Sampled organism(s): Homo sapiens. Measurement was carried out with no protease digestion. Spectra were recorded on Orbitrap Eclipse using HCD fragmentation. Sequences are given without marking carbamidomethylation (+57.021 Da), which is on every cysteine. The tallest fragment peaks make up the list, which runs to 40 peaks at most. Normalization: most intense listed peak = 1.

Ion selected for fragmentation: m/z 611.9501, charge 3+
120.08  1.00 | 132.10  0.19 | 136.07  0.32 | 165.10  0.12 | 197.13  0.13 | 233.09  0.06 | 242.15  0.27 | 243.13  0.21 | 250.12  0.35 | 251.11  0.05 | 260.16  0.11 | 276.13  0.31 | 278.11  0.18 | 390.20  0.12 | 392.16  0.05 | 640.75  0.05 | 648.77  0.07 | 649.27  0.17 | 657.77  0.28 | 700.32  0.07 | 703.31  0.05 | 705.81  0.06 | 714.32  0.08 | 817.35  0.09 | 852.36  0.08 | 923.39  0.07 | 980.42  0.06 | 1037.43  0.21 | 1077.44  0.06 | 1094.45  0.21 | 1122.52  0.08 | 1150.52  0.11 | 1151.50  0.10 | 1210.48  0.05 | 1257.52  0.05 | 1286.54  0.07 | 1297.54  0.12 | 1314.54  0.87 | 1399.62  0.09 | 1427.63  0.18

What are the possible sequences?
NYNAGDRSTDYGIFQI
Match confidence: 99%

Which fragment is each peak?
{"120.08": "imm F", "132.10": "y1", "136.07": "imm Y", "242.15": "y2-H2O", "243.13": "y2-NH3", "250.12": "a2", "260.16": "y2", "276.13": "int. FQ", "278.11": "b2", "390.20": "y3-NH3", "392.16": "b3", "648.77": "b12-H2O^2", "649.27": "b12-NH3^2", "657.77": "b12^2", "705.81": "b13-NH3^2", "714.32": "b13^2", "1094.45": "b10", "1257.52": "b11", "1286.54": "a12", "1314.54": "b12", "1399.62": "a13", "1427.63": "b13"}